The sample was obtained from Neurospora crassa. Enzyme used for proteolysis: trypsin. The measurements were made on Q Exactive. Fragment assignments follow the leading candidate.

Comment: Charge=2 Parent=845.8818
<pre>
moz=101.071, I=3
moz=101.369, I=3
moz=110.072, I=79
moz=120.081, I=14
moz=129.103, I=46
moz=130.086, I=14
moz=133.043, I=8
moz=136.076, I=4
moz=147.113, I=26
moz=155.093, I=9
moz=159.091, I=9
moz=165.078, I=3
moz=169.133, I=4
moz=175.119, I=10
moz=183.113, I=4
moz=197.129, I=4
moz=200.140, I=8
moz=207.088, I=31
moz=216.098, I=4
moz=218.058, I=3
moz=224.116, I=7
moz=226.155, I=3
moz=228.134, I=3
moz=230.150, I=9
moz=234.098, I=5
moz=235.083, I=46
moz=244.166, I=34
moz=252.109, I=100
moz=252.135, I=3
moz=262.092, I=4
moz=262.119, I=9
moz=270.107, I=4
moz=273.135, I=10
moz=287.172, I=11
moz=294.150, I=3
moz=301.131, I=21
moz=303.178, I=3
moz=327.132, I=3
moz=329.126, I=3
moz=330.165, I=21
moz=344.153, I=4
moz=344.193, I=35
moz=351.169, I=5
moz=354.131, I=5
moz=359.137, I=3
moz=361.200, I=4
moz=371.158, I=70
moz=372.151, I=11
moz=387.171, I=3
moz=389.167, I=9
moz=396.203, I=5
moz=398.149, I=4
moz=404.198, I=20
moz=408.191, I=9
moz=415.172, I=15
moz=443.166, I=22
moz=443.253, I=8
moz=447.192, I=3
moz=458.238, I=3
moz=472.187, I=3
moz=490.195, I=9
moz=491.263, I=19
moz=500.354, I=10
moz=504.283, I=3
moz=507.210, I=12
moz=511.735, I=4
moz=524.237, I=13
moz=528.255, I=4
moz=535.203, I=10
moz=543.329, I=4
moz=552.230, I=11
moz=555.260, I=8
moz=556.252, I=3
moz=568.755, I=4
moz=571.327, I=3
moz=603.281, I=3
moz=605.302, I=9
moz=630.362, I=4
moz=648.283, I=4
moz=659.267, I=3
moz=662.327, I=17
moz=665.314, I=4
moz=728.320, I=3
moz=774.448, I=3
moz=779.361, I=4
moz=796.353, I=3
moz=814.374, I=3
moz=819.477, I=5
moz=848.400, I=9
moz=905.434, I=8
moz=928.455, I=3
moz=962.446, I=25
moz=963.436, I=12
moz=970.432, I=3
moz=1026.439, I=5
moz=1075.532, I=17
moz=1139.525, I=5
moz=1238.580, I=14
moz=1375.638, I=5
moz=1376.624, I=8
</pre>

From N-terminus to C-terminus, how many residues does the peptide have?
Number of residues: 15.

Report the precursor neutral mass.
Using (m/z − 1.00728) × 2, the mass is 1689.749 Da.

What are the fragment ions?
147.113 is y1+, 294.150 is y2+, 351.169 is y3+, 408.191 is y4+, 555.260 is y5+, 1026.439 is y10+, 1139.525 is y11+, 252.109 is b2+, 389.167 is b3+, 552.230 is b4+, 665.314 is b5+, 779.361 is b7+, 511.735 is b9++, 568.755 is b10++, 129.103 is y1-H2O+, 130.086 is y1-NH3+, 230.150 is y2-CH4SO+, 287.172 is y3-CH4SO+, 344.193 is y4-CH4SO+, 491.263 is y5-CH4SO+, 605.302 is y6-CH4SO+, 662.327 is y7-CH4SO+, 848.400 is y8-CH4SO+, 962.446 is y10-CH4SO+, 1075.532 is y11-CH4SO+, 234.098 is b2-H2O+, 235.083 is b2-NH3+, 371.158 is b3-H2O+, 535.203 is b4-NH3+, 648.283 is b5-NH3+, 224.116 is a2+, 524.237 is a4+, 228.134 is internal-LGG, 262.119 is internal-NF, 273.135 is internal-HY-CO, 301.131 is internal-HY, 415.172 is internal-NHY, 528.255 is internal-NHYL, 110.072 is H immonium, 120.081 is F immonium, 136.076 is Y immonium, 159.091 is W immonium

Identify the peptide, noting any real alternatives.
HNHYLGGWGNFGGM[Oxidation]K - 99%

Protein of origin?
Cytochrome b-c1 complex subunit 8 (qcr8, P48503), residues 19 to 33.

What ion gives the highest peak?
At m/z 252.109: b2+, corresponding to the first 2 residues (HN), charge 1+.

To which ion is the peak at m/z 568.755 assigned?
m/z 568.755 is due to b10++, that is, the first 10 residues (HNHYLGGWGN), charge 2+.

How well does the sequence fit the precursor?
The calculated m/z comes out at 845.8808, for an error of +1.2 ppm.